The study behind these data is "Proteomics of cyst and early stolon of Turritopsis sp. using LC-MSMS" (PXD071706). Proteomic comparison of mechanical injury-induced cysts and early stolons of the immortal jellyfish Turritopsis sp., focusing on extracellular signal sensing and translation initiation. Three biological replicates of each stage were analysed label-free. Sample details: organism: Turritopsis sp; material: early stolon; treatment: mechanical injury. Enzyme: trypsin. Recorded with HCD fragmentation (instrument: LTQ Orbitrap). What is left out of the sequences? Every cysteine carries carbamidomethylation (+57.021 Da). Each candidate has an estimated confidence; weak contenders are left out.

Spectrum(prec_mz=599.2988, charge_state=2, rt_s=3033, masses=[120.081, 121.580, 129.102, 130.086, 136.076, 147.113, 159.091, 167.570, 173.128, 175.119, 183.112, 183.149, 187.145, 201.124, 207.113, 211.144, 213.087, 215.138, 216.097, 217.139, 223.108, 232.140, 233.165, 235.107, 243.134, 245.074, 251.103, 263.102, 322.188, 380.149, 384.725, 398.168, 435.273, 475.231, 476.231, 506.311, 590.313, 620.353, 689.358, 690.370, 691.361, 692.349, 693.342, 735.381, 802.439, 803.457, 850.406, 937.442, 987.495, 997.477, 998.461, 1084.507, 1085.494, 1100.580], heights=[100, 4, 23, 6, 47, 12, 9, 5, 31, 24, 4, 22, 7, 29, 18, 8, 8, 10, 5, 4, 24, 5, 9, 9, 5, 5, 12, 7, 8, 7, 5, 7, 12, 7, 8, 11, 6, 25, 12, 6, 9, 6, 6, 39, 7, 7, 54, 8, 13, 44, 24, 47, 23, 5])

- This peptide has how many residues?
  Length: 10 residues.

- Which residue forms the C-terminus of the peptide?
  Arginine (R).

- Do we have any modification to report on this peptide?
  The answer is no.

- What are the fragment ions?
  {"175.119": "y1 +R", "322.188": "y2 +F", "435.273": "y3 +L", "506.311": "y4 +A", "620.353": "y5 +N", "735.381": "y6 +D", "850.406": "y7 +D", "997.477": "y8 +F", "1084.507": "y9 +S", "201.124": "b2 +LS", "183.112": "b2-H2O", "173.128": "a2", "207.113": "internal SF-CO", "235.107": "internal SF", "263.102": "internal FD", "120.081": "imm(F)"}

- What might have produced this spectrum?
  #1 LSFDDNALFR 99%

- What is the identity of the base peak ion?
  The ion at m/z 120.081 is imm(F), corresponding to the immonium ion of phenylalanine.

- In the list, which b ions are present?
  b2.

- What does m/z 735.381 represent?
  The peak at m/z 735.381 belongs to y6, i.e. the last 6 residues (DNALFR), charge 1+.